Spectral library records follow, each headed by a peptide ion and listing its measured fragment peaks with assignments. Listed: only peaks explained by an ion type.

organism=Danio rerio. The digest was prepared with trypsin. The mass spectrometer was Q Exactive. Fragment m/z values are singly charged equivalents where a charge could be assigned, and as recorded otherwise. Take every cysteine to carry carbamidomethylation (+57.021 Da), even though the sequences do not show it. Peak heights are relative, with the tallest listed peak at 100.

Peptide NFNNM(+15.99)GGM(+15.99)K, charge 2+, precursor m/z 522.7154
1. 120.081 ... 95 <immonium F>
2. 129.102 ... 46 <y_1-H2O>
3. 130.086 ... 30 <y_1-NH3>
4. 147.113 ... 55 <y_1>
5. 234.124 ... 100 <a_2>
6. 245.092 ... 15 <b_2-NH3>
7. 262.114 ... 13 <b_2>
8. 294.148 ... 7 <y_2>
9. 344.192 ... 10 <y_4-CH4SO>
10. 408.190 ... 21 <y_4>
11. 491.230 ... 8 <y_5-CH4SO>
12. 605.268 ... 16 <y_6-CH4SO>
13. 669.267 ... 10 <y_6>
14. 719.310 ... 54 <y_7-CH4SO>
15. 766.286 ... 6 <y_7-NH3>
16. 783.309 ... 29 <y_7>
Probability correct: 0.99

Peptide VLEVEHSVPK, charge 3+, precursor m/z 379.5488
1. 102.055 ... 15 <immonium E>
2. 110.072 ... 44 <immonium H>
3. 129.102 ... 69 <y_1-H2O>
4. 130.086 ... 32 <y_1-NH3>
5. 147.113 ... 66 <y_1>
6. 185.165 ... 71 <a_2>
7. 213.159 ... 13 <b_2>
8. 226.154 ... 25 <y_2-H2O>
9. 244.165 ... 100 <y_2>
10. 453.208 ... 11 <int. VEHS>
11. 453.734 ... 14 <y_8-H2O^2>
12. 567.323 ... 22 <y_5>
13. 696.363 ... 24 <y_6>
14. 795.431 ... 33 <y_7>
15. 924.476 ... 20 <y_8>
16. 1037.557 ... 10 <y_9>
Probability correct: 0.99